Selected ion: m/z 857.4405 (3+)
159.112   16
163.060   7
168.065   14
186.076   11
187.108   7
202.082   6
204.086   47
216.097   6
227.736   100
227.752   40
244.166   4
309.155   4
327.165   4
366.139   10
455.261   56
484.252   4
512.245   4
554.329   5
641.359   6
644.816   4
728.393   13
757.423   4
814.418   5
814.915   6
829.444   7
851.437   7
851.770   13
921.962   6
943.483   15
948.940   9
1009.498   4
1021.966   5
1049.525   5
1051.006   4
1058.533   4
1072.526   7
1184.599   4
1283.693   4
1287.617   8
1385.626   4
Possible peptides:
* SVSNLQKPTQSISQENTSSVPGGPK - 90%
Modified residues: none
Elemental formula: C107H180N32O41
Theoretical neutral mass: 2569.2984 Da
Precursor error: +0.5 ppm
Intensity explained: 42%
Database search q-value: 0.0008
Observed mass: 2569.300 Da
Stretches of unproven order: S1-V2, S3-K7, P8-I12, S13-Q14, P21-G23, P24-K25
Peak labels:
m/z 159.112: a2
m/z 187.108: b2
m/z 244.166: y2
m/z 309.155: int PGGP
m/z 327.165: int PTQ
m/z 455.261: y5
m/z 554.329: y6
m/z 641.359: y7
m/z 728.393: y8
m/z 757.423: b7
m/z 814.418: b15++
m/z 814.915: b15++ isotope
m/z 829.444: y9
m/z 851.437: parent-H2O+++
m/z 851.770: parent-NH3+++
m/z 921.962: b17++
m/z 943.483: y10
m/z 1049.525: b20-H2O++
m/z 1058.533: b20++
m/z 1072.526: y11
m/z 1283.693: b12
m/z 1287.617: y13

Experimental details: The proteins had been digested by trypsin. Acquired with HCD fragmentation.